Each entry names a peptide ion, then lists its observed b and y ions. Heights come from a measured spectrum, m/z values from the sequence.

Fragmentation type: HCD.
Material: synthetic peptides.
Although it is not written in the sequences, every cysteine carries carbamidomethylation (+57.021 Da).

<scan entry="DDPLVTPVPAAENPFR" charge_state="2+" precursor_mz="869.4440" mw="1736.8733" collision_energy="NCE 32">
<mz>175.12 231.06 328.11 419.24 441.20 451.23 533.28 540.27 599.81 641.31 662.33 733.36 754.42 804.40 901.45 1000.52 1097.57 1198.62 1297.69 1410.77</mz>
<RelativeIntensity>2 2 45 4 38 6 7 20 2 11 2 2 1 1 32 3 100 76 16 2</RelativeIntensity>
<ann>"y1" "b2" "b3" "y3" "b4" "y8++" "y4" "b5" "y11++" "b6" "y5" "y6" "y14++" "y7" "y8" "y9" "y10" "y11" "y12" "y13"</ann>
</scan>

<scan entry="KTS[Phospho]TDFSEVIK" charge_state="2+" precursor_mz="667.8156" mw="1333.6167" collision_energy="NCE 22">
<mz>147.11 230.15 260.20 359.27 397.15 488.31 538.22 575.34 603.77 613.22 722.41 760.29 837.44 938.48 976.37 1075.43 1105.48 1188.52 1206.53</mz>
<RelativeIntensity>94 74 64 40 30 12 23 26 17 61 71 17 35 83 61 99 69 100 43</RelativeIntensity>
<ann>"y1" "b2" "y2" "y3" "b3" "y4" "b9++" "y5" "y10++" "b5" "y6" "b6" "y7" "y8" "b8" "b9" "y9" "b10" "y10"</ann>
</scan>

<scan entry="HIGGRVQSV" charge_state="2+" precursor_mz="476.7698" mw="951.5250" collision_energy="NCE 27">
<mz>205.12 251.15 374.71 408.24 418.23 645.37 702.39 815.47</mz>
<RelativeIntensity>2 39 3 1 3 2 100 35</RelativeIntensity>
<ann>"y2" "b2" "b7++" "y8++" "b8++" "y6" "y7" "y8"</ann>
</scan>

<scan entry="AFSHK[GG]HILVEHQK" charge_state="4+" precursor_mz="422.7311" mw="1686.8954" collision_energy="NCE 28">
<mz>147.11 206.62 219.11 271.14 275.17 306.14 320.67 335.19 350.19 377.22 411.70 412.23 415.91 426.23 433.76 443.20 461.59 468.25 490.60 502.29 514.60 524.79 539.63 541.27 574.32 623.36 638.84 640.34 691.89 735.40 753.43 822.40 866.51 1003.57</mz>
<RelativeIntensity>8 4 15 1 9 1 3 5 1 11 8 17 2 2 11 2 16 7 100 11 4 7 48 20 6 14 5 41 5 7 33 2 6 2</RelativeIntensity>
<ann>"y1" "y3++" "b2" "y4++" "y2" "b3" "y5++" "y8+++" "b8+++" "y6++" "b6++" "y3" "y9+++" "b10+++" "y7++" "b4" "y10+++" "b7++" "y11+++" "y8++" "b12+++" "b8++" "y12+++" "y4" "b9++" "y9++" "b10++" "y5" "y10++" "y11++" "y6" "b6" "y7" "y8"</ann>
</scan>

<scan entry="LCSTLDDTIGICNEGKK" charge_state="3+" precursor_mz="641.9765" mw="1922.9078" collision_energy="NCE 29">
<mz>147.11 274.12 275.21 332.23 361.15 368.18 424.72 453.23 461.27 462.20 509.77 560.29 575.31 617.81 675.32 690.31 731.86 735.35 782.39 805.34 825.90 848.43 889.41 905.45 905.92 1018.53 1076.49 1119.58 1234.61 1349.64 1462.72 1463.65</mz>
<RelativeIntensity>8 30 2 6 2 2 3 10 3 2 4 4 7 6 15 2 19 26 18 4 100 11 2 69 33 12 3 8 6 8 2 1</RelativeIntensity>
<ann>"y1" "b2" "y2" "y3" "b3" "y6++" "y7++" "y8++" "y4" "b4" "y9++" "y10++" "y5" "y11++" "y12++" "b6" "y13++" "y6" "y14++" "b7" "y15++" "y7" "b16++" "y8" "y16++" "y9" "b10" "y10" "y11" "y12" "y13" "b13"</ann>
</scan>

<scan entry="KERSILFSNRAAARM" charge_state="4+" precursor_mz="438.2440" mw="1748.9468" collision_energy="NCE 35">
<mz>150.06 251.14 307.68 341.84 364.23 377.20 395.21 411.24 417.23 438.73 448.23 482.27 498.28 501.28 512.26 519.27 538.30 541.29 568.80 614.36 625.35 668.86</mz>
<RelativeIntensity>5 3 3 1 2 3 6 1 1 56 7 1 22 4 100 11 1 89 39 3 3 4</RelativeIntensity>
<ann>"y1" "b4++" "b5++" "y9+++" "b6++" "y3" "y7++" "b10+++" "y11+++" "y8++" "y4" "b13+++" "y13+++" "b4" "y9++" "y5" "b9++" "y14+++" "y10++" "b5" "y11++" "y12++"</ann>
</scan>

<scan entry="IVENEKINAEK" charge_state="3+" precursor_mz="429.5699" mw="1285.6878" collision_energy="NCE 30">
<mz>147.11 213.16 276.16 342.20 347.19 351.71 416.23 461.24 473.25 537.77 574.32 585.29 587.31 702.41 713.38 831.46 945.50 1074.54</mz>
<RelativeIntensity>48 48 22 7 39 4 3 100 7 7 67 3 26 5 6 5 28 11</RelativeIntensity>
<ann>"y1" "b2" "y2" "b3" "y3" "y6++" "y7++" "y4" "y8++" "y9++" "y5" "b5" "y10++" "y6" "b6" "y7" "y8" "y9"</ann>
</scan>

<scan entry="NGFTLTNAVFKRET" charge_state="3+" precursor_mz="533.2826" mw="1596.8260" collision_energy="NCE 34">
<mz>120.07 172.07 319.14 340.69 390.22 405.21 425.74 482.76 533.29 589.83 640.35 680.37 713.89 742.40 779.44 850.48 964.52 1065.57 1178.65</mz>
<RelativeIntensity>17 49 21 4 5 14 9 16 100 31 53 56 9 7 32 20 22 30 4</RelativeIntensity>
<ann>"y1" "b2" "b3" "y5++" "y6++" "y3" "y7++" "y8++" "y9++" "y10++" "y11++" "y5" "y12++" "y13++" "y6" "y7" "y8" "y9" "y10"</ann>
</scan>